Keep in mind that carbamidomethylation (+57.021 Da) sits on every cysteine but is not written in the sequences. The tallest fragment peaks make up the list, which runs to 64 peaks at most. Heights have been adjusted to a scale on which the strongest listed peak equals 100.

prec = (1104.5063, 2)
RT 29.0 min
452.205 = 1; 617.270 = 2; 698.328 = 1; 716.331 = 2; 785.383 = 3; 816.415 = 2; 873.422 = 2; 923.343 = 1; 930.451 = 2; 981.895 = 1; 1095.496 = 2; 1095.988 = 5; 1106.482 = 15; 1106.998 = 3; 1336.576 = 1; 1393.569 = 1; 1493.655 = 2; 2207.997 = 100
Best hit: ASESLEVVDDGSFSGPGNEGVR
Match probability: 0.60
Runners-up: other (prob. 0.40)
Measured neutral mass: 2206.998 Da
Marked peaks:
| m/z | ion |
|---|---|
| 2207.997 | precursor+ |
| 1095.988 | precursor-NH3++ |
| 785.383 | y8+ |
| 617.270 | b6+ |
| 930.451 | b9+ |
| 1095.496 | precursor-H2O++ |
| 1336.576 | b13+ |
| 698.328 | b7-H2O+ |

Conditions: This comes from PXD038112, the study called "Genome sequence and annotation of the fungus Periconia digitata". The sample is from Periconia digitata. Conditions of this sample: strain: Y3 (CNCM I-4278); material: mycelium. Protease used: trypsin. Acquisition was done on timsTOF Pro.